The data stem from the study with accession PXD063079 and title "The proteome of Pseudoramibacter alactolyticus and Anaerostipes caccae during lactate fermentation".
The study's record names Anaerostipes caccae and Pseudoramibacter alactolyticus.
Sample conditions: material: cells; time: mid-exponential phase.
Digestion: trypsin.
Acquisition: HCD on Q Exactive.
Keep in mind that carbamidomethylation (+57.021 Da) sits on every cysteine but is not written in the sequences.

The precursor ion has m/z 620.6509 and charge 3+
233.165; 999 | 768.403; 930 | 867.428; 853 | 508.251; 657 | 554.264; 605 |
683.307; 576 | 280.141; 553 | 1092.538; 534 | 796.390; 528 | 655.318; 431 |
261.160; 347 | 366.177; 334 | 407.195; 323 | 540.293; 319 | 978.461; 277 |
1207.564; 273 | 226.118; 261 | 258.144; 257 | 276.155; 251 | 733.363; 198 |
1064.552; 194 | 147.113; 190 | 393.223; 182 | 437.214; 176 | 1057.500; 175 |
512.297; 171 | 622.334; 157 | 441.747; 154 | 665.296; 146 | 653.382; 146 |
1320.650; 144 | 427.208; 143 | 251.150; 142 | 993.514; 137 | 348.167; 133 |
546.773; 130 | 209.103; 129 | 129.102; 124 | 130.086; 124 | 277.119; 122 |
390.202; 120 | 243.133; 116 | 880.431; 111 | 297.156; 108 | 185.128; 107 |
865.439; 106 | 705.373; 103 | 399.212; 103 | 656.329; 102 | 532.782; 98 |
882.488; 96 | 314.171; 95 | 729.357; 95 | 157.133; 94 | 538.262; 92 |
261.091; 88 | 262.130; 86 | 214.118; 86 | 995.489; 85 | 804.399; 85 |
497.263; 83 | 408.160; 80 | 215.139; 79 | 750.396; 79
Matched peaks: 147.113 y1, 276.155 y2, 407.195 y3, 554.264 y4, 683.307 y5, 796.390 y6, 867.428 y7, 995.489 y8, 1092.538 y9, 546.773 y9++, 1207.564 y10, 1320.650 y11, 729.357 y12++, 261.160 b2, 540.293 b5, 653.382 b6, 768.403 b7, 993.514 b9, 497.263 b9++, 1064.552 b10, 532.782 b10++, 129.102 y1-H2O, 130.086 y1-NH3, 258.144 y2-H2O, 665.296 y5-H2O, 978.461 y8-NH3, 538.262 y9-NH3++, 750.396 b7-H2O, 233.165 a2, 512.297 a5, 157.133 internal AL-CO, 185.128 internal AL, 209.103 internal AH, 215.139 internal LE-CO, 226.118 internal PQ, 243.133 internal LE, 251.150 internal HL, 261.091 internal ME, 277.119 internal EF, 280.141 internal AAH, 297.156 internal PQA, 314.171 internal ALE, 366.177 internal HLD, 390.202 internal LEF, 393.223 internal AAHL, 408.160 internal EFM, 427.208 internal FAAH, 437.214 internal AHLD
First choice: LFAAHLDPQALEFMEK
Confidence: near certain
Next best: none
PTMs: none | Molecular formula: C86H130N20O24S | Theoretical neutral mass: 1858.9288 Da | Mass error: +1.1 ppm | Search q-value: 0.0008 | Source protein: Putative glycolate oxidase, subunit GlcD (HMP0721_1530, E6MHP5) | Organism: Pseudoramibacter alactolyticus | Observed mass: 1858.931 Da